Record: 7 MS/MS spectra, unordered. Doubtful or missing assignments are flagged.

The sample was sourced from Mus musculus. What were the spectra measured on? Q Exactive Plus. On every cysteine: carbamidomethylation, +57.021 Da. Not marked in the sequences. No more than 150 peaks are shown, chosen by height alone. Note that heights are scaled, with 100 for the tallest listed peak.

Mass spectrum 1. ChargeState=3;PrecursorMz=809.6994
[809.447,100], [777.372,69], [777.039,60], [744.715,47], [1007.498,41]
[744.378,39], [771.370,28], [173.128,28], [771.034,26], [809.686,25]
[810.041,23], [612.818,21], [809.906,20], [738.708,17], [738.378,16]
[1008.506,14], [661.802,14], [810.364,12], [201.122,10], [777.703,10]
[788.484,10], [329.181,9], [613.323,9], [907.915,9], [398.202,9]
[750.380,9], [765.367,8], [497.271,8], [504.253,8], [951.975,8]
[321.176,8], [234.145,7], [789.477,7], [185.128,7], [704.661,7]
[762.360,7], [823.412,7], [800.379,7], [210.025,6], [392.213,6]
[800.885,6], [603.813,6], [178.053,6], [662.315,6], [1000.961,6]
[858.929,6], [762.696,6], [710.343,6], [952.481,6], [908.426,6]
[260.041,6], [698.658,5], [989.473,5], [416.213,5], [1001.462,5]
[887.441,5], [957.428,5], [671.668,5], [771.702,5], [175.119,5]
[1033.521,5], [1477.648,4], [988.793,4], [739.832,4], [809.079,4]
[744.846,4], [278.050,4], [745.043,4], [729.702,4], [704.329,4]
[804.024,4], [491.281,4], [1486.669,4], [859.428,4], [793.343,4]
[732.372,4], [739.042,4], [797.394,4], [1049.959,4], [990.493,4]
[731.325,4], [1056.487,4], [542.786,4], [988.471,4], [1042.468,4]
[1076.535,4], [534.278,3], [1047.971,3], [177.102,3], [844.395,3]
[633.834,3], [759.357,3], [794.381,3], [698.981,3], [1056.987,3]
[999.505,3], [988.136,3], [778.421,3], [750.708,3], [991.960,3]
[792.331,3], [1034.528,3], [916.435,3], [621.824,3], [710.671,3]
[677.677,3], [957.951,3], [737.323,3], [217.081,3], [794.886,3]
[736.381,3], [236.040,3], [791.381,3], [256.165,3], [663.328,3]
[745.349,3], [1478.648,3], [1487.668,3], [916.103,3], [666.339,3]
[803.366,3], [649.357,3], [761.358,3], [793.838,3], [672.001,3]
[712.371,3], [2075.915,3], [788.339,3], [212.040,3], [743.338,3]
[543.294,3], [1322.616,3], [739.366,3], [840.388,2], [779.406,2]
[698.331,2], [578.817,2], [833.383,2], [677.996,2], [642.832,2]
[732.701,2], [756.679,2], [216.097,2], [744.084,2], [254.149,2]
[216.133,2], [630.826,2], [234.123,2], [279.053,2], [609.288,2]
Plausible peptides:
1. SIQSVKTS[Phospho]RDAS[Phospho]PSSSSAVASSK (high, 90%)
2. SIQSVKT[Phospho]SRDAS[Phospho]PSSSSAVASSK (very low, 5%)
Too few site-determining ions to place the modification firmly.
Fragment annotation for the leading candidate: y2 = 234.15 | y3 = 321.18 | y4 = 392.21 | y5 = 491.28 | y7 = 649.36 | y8 = 736.38 | y9 = 823.41 | y11 = 1007.50 | y11(2+) = 504.25 | y20(2+) = 1049.96 | b2 = 201.12 | b3 = 329.18 | b4 = 416.21 | y2-H2O = 216.13 | y16-H3PO4(2+) = 793.34 | y18-H3PO4(2+) = 907.92 | y20-H3PO4(2+) = 1000.96 | b4-H2O = 398.20 | b5-H2O = 497.27 | b10-H3PO4(2+) = 542.79 | b12-H3PO4 = 1322.62 | b12-H3PO4(2+) = 661.80 | a2 = 173.13 | p-H3PO4(3+) = 777.04 | p-NH3(3+) = 804.02 | p(3+) = 809.69 | int QS = 216.10 | b10-H3PO4(2+) 13C = 543.29 | b12-H3PO4(2+) 13C = 662.32 | p-H3PO4(3+) 13C = 777.37 | p-H3PO4(3+) 13C2 = 777.70 | y16-H3PO4(2+) 13C = 793.84 | y18-H3PO4(2+) 13C = 908.43 | y20-H3PO4(2+) 13C = 1001.46 | y11 13C = 1008.51

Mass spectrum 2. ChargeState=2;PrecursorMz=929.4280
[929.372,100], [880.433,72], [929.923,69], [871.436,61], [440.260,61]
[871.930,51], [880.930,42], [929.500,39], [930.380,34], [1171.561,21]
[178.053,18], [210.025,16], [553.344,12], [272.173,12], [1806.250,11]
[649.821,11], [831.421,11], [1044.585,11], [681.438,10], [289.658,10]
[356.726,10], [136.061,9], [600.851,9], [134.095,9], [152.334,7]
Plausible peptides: not identified

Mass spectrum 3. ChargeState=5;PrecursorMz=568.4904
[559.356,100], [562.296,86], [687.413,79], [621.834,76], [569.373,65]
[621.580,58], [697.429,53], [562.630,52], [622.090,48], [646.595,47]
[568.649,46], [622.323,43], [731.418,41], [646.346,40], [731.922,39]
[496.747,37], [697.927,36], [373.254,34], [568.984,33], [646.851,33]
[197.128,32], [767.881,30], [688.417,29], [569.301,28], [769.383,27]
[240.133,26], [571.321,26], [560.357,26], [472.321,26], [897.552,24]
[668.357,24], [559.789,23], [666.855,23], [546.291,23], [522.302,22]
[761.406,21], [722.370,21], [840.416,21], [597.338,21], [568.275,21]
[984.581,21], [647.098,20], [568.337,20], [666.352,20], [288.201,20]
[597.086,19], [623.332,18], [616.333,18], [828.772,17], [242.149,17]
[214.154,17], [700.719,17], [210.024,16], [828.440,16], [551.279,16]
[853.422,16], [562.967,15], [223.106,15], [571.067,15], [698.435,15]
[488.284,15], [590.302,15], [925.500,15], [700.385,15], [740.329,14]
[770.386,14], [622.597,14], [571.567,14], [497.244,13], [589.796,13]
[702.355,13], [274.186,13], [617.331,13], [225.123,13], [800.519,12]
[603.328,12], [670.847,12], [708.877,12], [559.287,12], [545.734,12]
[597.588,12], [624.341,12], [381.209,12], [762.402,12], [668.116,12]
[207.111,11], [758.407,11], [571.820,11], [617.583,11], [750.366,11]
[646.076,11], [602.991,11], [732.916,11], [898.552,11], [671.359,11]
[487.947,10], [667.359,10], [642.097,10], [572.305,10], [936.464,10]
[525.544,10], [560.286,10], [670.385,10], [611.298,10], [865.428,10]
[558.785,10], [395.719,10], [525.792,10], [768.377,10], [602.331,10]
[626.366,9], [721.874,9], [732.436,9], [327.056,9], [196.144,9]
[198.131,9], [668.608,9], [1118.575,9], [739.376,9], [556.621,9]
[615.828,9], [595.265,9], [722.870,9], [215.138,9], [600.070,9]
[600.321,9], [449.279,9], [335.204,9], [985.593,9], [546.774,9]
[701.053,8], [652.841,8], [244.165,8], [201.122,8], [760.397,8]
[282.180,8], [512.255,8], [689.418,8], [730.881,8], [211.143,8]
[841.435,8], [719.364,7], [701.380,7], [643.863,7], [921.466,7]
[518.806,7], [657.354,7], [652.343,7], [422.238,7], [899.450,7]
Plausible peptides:
1. ASVSDLS[Phospho]PRERS[Phospho]PALKSPLQSVVVR (low, 45%)
2. ASVS[Phospho]DLS[Phospho]PRERSPALKSPLQSVVVR (very low, 15%)
3. AS[Phospho]VSDLS[Phospho]PRERSPALKSPLQSVVVR (very low, 15%)
4. ASVS[Phospho]DLSPRERS[Phospho]PALKSPLQSVVVR (very low, 10%)
Too few site-determining ions to place the modification firmly.
Fragment annotation for the leading candidate: y2 = 274.19 | y3 = 373.25 | y4 = 472.32 | y5 = 559.36 | y6 = 687.41 | y8 = 897.55 | y8(2+) = 449.28 | y9 = 984.58 | y13(2+) = 697.43 | y18(3+) = 700.39 | y6-NH3 = 670.39 | y6-H2O(2+) = 335.20 | b3-H2O = 240.13 | int PAL = 282.18 | y5 13C = 560.36 | y6 13C = 688.42 | y6 13C2 = 689.42 | y13(2+) 13C = 697.93 | y13(2+) 13C2 = 698.44 | y18(3+) 13C = 700.72 | y18(3+) 13C2 = 701.05 | y18(3+) 13C3 = 701.38 | y8 13C = 898.55 | y9 13C = 985.59

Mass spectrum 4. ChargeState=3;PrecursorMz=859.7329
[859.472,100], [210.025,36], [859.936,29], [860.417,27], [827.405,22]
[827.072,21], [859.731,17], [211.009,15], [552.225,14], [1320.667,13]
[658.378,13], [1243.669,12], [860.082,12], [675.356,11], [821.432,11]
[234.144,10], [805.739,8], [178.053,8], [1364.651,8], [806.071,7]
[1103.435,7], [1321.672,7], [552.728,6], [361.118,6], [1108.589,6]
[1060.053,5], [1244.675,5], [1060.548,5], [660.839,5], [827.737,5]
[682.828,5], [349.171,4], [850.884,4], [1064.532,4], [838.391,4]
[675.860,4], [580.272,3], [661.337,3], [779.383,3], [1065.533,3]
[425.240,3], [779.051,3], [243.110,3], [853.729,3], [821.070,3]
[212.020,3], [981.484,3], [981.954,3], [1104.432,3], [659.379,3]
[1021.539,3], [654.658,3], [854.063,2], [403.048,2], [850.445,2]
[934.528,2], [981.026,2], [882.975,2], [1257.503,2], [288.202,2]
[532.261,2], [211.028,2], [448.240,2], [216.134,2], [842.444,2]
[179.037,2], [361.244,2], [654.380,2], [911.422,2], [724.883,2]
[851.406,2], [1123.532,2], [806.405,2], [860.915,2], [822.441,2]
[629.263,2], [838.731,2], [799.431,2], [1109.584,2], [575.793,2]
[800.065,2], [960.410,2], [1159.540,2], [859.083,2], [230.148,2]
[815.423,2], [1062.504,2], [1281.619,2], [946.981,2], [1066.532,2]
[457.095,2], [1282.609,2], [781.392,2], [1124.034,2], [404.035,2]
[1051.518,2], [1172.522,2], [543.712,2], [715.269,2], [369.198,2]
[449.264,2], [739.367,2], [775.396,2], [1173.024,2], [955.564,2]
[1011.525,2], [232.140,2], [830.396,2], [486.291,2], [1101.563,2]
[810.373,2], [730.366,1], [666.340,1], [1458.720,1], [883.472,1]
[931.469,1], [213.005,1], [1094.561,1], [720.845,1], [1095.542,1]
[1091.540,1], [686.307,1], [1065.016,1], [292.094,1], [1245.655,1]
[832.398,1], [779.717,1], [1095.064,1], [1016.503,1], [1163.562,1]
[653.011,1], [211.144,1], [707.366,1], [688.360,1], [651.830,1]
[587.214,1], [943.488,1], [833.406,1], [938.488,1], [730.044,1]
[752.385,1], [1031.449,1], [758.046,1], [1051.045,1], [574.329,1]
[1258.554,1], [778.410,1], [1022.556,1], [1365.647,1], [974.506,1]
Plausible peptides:
1. SGM[Oxidation]S[Phospho]PEQSKTKPDSSIYPLVDSK (high, 95%)
Fragment annotation: y2 = 234.14 | y3 = 349.17 | y4 = 448.24 | y6 = 658.38 | y7 = 821.43 | y8 = 934.53 | y9 = 1021.54 | y10 = 1108.59 | y12 = 1320.67 | y12(2+) = 660.84 | y13(2+) = 724.88 | y14(2+) = 775.40 | y16(2+) = 882.98 | y17(2+) = 946.98 | y18(2+) = 1011.53 | y19(2+) = 1060.05 | b3 = 292.09 | b11 = 1257.50 | b11(2+) = 629.26 | b17(2+) = 960.41 | b21(2+) = 1172.52 | y2-H2O = 216.13 | y10-NH3 = 1091.54 | y12-H2O(2+) = 651.83 | y17-NH3(2+) = 938.49 | y19-H2O(2+) = 1051.05 | y19-NH3(2+) = 1051.52 | y20-H3PO4(2+) = 1094.56 | b4-H3PO4 = 361.12 | b6-H3PO4 = 587.21 | b7-H3PO4 = 715.27 | b10-H3PO4 = 1031.45 | b11-H3PO4 = 1159.54 | b11-H3PO4(2+) = 580.27 | b13-H3PO4(2+) = 686.31 | b17-H3PO4(2+) = 911.42 | b19-H3PO4(2+) = 1016.50 | b21-H3PO4(2+) = 1123.53 | p-H3PO4(3+) = 827.07 | p-CH4SO(3+) = 838.39 | p-H2O(3+) = 853.73 | p(3+) = 859.73 | int PLVD = 425.24 | y6 13C = 659.38 | y12(2+) 13C = 661.34 | y7 13C = 822.44 | p-H3PO4(3+) 13C = 827.41 | p-H3PO4(3+) 13C2 = 827.74 | p-CH4SO(3+) 13C = 838.73 | p-H2O(3+) 13C = 854.06 | y16(2+) 13C = 883.47 | y9 13C = 1022.56 | y19(2+) 13C = 1060.55 | y20-H3PO4(2+) 13C = 1095.06 | y10 13C = 1109.58 | b21-H3PO4(2+) 13C = 1124.03 | b21(2+) 13C = 1173.02 | y12 13C = 1321.67

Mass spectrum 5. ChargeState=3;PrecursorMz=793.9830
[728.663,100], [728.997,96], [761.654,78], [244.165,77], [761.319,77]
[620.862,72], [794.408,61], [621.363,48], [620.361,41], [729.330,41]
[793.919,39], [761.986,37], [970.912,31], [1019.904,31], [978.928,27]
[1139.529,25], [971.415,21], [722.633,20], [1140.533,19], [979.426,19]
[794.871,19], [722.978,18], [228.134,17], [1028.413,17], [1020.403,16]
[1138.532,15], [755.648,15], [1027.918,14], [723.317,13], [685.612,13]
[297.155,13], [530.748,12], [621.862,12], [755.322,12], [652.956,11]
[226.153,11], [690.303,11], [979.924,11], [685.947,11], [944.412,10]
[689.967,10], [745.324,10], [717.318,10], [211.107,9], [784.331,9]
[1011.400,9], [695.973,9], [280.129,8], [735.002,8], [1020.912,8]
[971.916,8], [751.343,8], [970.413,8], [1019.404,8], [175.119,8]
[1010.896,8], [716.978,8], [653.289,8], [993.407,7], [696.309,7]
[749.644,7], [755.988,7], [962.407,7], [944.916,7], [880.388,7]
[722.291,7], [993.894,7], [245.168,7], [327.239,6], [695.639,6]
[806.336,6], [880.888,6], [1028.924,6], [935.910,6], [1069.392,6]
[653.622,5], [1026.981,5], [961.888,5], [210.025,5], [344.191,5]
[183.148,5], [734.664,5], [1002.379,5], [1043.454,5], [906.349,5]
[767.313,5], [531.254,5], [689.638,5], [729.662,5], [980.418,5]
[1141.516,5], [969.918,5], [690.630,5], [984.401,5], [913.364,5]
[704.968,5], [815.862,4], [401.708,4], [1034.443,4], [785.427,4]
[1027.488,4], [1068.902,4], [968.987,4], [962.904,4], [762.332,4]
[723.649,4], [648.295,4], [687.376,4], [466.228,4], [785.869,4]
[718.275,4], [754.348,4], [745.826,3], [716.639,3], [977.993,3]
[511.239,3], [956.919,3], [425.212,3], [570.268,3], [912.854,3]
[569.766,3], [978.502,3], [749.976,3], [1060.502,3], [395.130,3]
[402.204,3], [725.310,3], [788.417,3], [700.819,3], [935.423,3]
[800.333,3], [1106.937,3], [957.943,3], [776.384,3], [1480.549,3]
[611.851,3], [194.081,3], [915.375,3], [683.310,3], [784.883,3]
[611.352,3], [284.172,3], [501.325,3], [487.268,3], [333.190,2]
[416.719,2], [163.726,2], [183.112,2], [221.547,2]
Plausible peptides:
1. VQS[Phospho]QEETRS[Phospho]DEEDRASEPK (high, 85%)
2. VQS[Phospho]QEET[Phospho]RSDEEDRASEPK (very low, 10%)
Too few site-determining ions to place the modification firmly.
Fragment annotation for the leading candidate: y2 = 244.17 | y6 = 687.38 | y6(2+) = 344.19 | y7(2+) = 401.71 | y8(2+) = 466.23 | y9(2+) = 530.75 | y13(2+) = 800.33 | y16(2+) = 993.41 | y17(3+) = 718.28 | b2 = 228.13 | b3 = 395.13 | y2-H2O = 226.15 | y9-NH3 = 1043.45 | y12-H3PO4(2+) = 700.82 | y13-H3PO4(2+) = 751.34 | y14-H3PO4(2+) = 815.86 | y15-H3PO4(2+) = 880.39 | y16-H3PO4(2+) = 944.41 | y16-H2O(2+) = 984.40 | y17-H3PO4(2+) = 1027.92 | b2-NH3 = 211.11 | b3-H3PO4 = 297.16 | b4-H3PO4 = 425.21 | b12-H3PO4 = 1480.55 | b17-H3PO4(2+) = 1019.90 | p-H3PO4(3+) = 761.32 | y2 13C = 245.17 | y7(2+) 13C = 402.20 | y9(2+) 13C = 531.25 | p-H3PO4(3+) 13C = 761.65 | p-H3PO4(3+) 13C2 = 761.99 | p-H3PO4(3+) 13C3 = 762.33 | y15-H3PO4(2+) 13C = 880.89 | y16-H3PO4(2+) 13C = 944.92 | y16(2+) 13C = 993.89 | b17-H3PO4(2+) 13C = 1020.40 | b17-H3PO4(2+) 13C2 = 1020.91 | y17-H3PO4(2+) 13C = 1028.41 | y17-H3PO4(2+) 13C2 = 1028.92

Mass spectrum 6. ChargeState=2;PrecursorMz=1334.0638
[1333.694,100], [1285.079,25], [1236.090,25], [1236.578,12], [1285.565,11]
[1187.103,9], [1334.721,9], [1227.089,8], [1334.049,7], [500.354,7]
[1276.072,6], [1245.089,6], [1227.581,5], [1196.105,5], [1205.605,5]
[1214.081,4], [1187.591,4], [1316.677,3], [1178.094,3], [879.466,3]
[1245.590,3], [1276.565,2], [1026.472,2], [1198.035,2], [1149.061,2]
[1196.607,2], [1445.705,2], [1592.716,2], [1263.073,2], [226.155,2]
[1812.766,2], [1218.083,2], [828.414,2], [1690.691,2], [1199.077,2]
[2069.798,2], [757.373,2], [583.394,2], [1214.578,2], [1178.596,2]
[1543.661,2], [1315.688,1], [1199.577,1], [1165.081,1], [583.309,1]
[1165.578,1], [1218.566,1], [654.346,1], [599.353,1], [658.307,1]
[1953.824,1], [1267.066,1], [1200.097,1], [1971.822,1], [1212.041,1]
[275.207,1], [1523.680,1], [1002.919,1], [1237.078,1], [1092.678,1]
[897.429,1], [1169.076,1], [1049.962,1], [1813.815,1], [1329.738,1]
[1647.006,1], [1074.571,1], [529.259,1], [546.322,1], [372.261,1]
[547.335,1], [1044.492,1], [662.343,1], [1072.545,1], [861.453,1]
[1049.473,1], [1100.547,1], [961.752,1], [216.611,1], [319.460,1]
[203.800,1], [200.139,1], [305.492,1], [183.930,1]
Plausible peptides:
1. SSPKEEVAS[Phospho]EPEEAAS[Phospho]PTT[Phospho]PKKK (high, 95%)
Fragment annotation: y2 = 275.21 | y4 = 500.35 | y7 = 879.47 | y13 = 1543.66 | b5 = 529.26 | b6 = 658.31 | b7 = 757.37 | b8 = 828.41 | y5-H3PO4 = 583.39 | y7-H2O = 861.45 | y13-H3PO4 = 1445.71 | y16-H3PO4 = 1812.77 | y21-H3PO4(2+) = 1198.04 | b9-H3PO4 = 897.43 | b10-H3PO4 = 1026.47 | b15-H3PO4 = 1523.68 | b16-H3PO4 = 1690.69 | b19-H3PO4 = 2069.80 | b22-H3PO4(2+) = 1212.04 | p-H3PO4(2+) = 1285.08 | p(2+) = 1334.05 | int PKEEV = 583.31 | int PKEEVA = 654.35 | p-H3PO4(2+) 13C = 1285.57

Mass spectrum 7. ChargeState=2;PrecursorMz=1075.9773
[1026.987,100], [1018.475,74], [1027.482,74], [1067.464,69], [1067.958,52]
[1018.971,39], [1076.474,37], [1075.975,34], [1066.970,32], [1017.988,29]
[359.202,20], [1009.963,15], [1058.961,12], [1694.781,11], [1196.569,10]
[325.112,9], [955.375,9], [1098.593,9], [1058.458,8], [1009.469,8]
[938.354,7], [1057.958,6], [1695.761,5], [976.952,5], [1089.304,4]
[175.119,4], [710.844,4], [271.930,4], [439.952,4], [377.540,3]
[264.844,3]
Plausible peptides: no peptide assigned